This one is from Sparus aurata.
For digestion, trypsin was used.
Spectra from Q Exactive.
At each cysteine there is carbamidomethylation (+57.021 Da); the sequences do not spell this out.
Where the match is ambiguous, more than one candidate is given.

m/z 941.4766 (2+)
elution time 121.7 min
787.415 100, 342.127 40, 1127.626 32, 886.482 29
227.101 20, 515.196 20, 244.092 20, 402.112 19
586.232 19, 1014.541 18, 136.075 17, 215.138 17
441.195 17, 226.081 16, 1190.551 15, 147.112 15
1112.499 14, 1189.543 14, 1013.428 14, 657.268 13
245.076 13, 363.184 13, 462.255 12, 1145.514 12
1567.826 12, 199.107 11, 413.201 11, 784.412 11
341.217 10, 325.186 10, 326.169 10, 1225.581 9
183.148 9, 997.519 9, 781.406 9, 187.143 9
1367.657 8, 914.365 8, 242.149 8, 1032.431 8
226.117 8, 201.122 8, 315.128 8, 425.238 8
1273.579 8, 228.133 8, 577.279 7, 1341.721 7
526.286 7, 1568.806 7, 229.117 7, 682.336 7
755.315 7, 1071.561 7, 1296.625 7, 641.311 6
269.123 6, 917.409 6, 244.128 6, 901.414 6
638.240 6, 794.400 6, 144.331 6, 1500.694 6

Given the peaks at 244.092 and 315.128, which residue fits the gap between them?
The gap equals 71.036 and corresponds to alanine (A), which has a residue mass of 71.037.

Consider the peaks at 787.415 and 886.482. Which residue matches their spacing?
The separation is 99.067, consistent with valine (V) at residue mass 99.068.

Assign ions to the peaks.
m/z 147.11: y1 +K
m/z 363.18: y3 +TD
m/z 462.26: y4 +V
m/z 577.28: y5 +D
m/z 787.42: y7 +PL
m/z 886.48: y8 +V
m/z 1014.54: y9 +Q
m/z 1127.63: y10 +L
m/z 1341.72: y12 +DV
m/z 1567.83: y14 +PE
m/z 784.41: y14^2+
m/z 244.09: b2 +EN
m/z 315.13: b3 +A
m/z 755.32: b7
m/z 244.13: y2-H2O
m/z 997.52: y9-NH3
m/z 226.08: b2-H2O
m/z 638.24: b6-H2O
m/z 325.19: QVP internal
m/z 326.17: PLD internal
m/z 341.22: VLQ internal
m/z 342.13: PED internal
m/z 425.24: VPLD internal
m/z 441.20: PEDV internal
m/z 526.29: PLDVT internal
m/z 641.31: PLDVTD internal
m/z 682.34: PEDVLQ internal

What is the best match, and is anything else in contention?
ENAPEDVLQVPLDVTDK
Assignment confidence: confident

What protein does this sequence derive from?
Cadherin 26, tandem duplicate 1 (A0A671W4A9), residues 171 to 187.

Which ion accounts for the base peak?
m/z 787.415 = y7; the last 7 residues (PLDVTDK), charge 1+.

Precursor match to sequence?
Referenced to the computed m/z of 941.4756, the error is +1.0 ppm.